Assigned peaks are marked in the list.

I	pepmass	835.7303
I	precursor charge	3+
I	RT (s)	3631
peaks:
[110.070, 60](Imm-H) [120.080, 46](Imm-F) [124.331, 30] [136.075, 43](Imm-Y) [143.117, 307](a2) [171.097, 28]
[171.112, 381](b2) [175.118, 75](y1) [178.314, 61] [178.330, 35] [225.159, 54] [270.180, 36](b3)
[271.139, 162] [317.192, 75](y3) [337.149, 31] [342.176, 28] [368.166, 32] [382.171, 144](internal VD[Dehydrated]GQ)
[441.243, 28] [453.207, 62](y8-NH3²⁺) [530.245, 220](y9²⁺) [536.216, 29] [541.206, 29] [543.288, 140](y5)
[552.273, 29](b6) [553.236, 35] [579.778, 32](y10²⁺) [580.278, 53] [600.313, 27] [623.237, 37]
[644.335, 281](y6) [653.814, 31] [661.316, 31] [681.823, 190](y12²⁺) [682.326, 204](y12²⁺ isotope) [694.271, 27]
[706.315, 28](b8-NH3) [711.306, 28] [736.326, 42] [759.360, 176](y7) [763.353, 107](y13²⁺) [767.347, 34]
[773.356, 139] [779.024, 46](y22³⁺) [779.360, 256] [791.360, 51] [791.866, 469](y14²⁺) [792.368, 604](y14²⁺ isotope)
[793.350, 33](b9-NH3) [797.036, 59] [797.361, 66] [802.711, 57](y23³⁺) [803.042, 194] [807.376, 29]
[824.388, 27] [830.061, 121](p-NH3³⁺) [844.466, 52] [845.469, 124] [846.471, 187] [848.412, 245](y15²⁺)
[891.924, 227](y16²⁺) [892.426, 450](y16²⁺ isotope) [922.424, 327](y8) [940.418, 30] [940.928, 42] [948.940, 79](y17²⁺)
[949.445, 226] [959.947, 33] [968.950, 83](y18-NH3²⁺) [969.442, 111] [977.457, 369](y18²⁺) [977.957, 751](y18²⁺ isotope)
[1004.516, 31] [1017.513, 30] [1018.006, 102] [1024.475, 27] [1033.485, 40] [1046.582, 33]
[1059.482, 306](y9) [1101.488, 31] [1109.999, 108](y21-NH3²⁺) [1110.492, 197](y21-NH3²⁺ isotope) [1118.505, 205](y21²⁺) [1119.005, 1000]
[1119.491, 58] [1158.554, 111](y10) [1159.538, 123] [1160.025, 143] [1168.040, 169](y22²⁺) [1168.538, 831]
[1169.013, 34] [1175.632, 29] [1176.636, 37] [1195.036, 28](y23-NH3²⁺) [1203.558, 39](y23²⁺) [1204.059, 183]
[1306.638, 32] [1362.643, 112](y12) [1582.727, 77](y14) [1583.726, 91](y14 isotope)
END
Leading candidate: VAVD[Dehydrated]GQGNSLGYGFVHYDTPEAAR (85%)
Mods: dehydration on D4 | Chemical formula: C111H161N31O36 | Error: -1.2 ppm | Bond coverage: 18 of 23 | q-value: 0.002 | Precursor neutral mass: 2504.169 Da | Order not fixed by the main ion series: D4-Q6, G13-F14, P20-E21

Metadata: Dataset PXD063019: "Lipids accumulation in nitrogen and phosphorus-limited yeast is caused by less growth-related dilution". Species listed for the study: Yarrowia lipolytica and Rhodotorula toruloides. The sample: strain: IFO0880; material: cells; method: label-free data-dependent acquisition, Orbitrap Fusion Lumos. Digestion enzyme: trypsin. Fragmentation was carried out by HCD.